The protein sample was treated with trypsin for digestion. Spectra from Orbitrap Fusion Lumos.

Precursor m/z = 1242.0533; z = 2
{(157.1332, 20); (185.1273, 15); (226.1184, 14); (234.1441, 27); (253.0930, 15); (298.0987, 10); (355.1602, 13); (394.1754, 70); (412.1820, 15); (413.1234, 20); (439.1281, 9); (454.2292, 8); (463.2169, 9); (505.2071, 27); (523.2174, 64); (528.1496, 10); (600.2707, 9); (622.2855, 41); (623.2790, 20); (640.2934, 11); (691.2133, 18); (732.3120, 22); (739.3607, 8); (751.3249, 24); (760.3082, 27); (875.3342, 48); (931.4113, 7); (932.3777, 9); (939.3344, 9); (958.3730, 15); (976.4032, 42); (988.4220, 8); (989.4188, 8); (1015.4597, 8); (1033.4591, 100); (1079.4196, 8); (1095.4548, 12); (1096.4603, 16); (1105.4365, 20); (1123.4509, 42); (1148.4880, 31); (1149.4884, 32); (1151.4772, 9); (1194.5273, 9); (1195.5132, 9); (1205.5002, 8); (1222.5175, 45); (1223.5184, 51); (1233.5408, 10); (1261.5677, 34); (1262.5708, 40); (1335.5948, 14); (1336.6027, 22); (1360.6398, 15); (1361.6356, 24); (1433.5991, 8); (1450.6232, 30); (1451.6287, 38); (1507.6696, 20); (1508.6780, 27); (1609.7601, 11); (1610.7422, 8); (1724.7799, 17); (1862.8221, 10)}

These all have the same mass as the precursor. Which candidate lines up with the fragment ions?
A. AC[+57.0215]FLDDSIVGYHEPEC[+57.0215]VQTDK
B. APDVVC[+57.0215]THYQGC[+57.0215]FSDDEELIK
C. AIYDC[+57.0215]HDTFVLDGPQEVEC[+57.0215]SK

It's C: AIYDC[+57.0215]HDTFVLDGPQEVEC[+57.0215]SK. Matched b and y ions: 1 for A, 0 for B and 18 for C.

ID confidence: 0.99
Fragment assignments: 157.1332 is a2 | 185.1273 is b2 | 226.1184 is internal PQ | 234.1441 is y2 | 253.0930 is internal HD | 298.0987 is internal C[+57.0215]H | 355.1602 is internal PQE | 394.1754 is y3 | 412.1820 is internal GPQE | 413.1234 is internal DC[+57.0215]H | 439.1281 is internal YDC[+57.0215] | 454.2292 is internal PQEV | 463.2169 is b4 | 505.2071 is y4-18 | 523.2174 is y4 | 528.1496 is internal DC[+57.0215]HD | 622.2855 is y5 | 732.3120 is a6 | 751.3249 is y6 | 760.3082 is b6 | 875.3342 is b7 | 931.4113 is b16^2 | 958.3730 is b8-18 | 1015.4597 is y9-18 | 1033.4591 is y9 | 1095.4548 is a9 | 1096.4603 is a9 M+1 | 1105.4365 is b9-18 | 1123.4509 is b9 | 1148.4880 is y10 | 1149.4884 is y10 M+1 | 1194.5273 is a10 | 1222.5175 is b10 | 1223.5184 is b10 M+1 | 1233.5408 is prec-17^2 | 1261.5677 is y11 | 1262.5708 is y11 M+1 | 1335.5948 is b11 | 1336.6027 is b11 M+1 | 1360.6398 is y12 | 1361.6356 is y12 M+1 | 1450.6232 is b12 | 1451.6287 is b12 M+1